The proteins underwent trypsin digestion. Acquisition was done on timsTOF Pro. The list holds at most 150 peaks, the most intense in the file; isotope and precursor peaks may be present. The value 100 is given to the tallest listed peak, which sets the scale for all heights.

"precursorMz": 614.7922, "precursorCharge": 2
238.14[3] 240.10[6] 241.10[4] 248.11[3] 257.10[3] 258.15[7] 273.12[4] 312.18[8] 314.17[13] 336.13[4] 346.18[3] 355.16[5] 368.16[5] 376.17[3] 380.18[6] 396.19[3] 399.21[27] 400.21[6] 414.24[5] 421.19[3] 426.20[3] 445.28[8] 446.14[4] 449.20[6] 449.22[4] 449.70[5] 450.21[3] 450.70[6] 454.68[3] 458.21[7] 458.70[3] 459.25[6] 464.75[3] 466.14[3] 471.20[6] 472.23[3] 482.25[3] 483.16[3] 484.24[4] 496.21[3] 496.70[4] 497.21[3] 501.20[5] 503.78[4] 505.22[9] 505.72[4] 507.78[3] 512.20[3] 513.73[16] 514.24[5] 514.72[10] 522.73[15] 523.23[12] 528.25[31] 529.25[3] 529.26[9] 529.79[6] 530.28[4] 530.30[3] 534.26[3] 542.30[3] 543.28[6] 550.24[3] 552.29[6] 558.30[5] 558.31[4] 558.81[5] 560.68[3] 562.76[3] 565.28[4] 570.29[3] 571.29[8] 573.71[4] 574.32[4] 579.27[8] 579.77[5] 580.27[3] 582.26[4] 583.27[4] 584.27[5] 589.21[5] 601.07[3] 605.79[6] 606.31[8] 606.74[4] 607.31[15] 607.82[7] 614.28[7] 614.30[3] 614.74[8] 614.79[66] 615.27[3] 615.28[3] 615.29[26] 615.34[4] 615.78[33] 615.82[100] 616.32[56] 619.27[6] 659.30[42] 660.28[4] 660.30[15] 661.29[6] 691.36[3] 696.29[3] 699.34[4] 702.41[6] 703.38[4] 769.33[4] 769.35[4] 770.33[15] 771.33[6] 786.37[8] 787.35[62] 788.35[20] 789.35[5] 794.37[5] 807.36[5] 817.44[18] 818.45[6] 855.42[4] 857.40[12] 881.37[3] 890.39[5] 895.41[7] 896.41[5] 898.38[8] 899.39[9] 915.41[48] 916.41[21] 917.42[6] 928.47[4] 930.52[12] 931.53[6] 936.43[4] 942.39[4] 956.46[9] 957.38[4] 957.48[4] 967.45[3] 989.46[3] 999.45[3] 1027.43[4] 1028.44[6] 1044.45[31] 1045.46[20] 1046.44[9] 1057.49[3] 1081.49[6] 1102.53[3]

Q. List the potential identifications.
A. ALEQQMESHR (confidence 99%)

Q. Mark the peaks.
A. {"312.18": "y2", "314.17": "b3", "399.21": "y3", "400.21": "y3 13C", "449.20": "y7-H2O^2", "449.70": "y7-NH3^2", "458.21": "y7^2", "513.73": "y8-H2O^2", "514.24": "y8-H2O^2 13C", "522.73": "y8^2", "523.23": "y8^2 13C", "528.25": "y4", "542.30": "a5", "570.29": "b5", "579.27": "y9^2", "579.77": "y9^2 13C", "605.79": "parent-H2O^2", "614.79": "parent^2", "615.29": "parent^2 13C", "659.30": "y5", "660.30": "y5 13C", "661.29": "y5 13C2", "769.35": "y6-H2O", "770.33": "y6-NH3", "771.33": "y6-NH3 13C", "787.35": "y6", "788.35": "y6 13C", "789.35": "y6 13C2", "898.38": "y7-NH3", "899.39": "b8-H2O", "915.41": "y7", "916.41": "y7 13C", "917.42": "y7 13C2", "1027.43": "y8-NH3", "1044.45": "y8", "1045.46": "y8 13C"}

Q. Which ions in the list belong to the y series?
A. y2, y3, y4, y5, y6, y7, y8 and y9.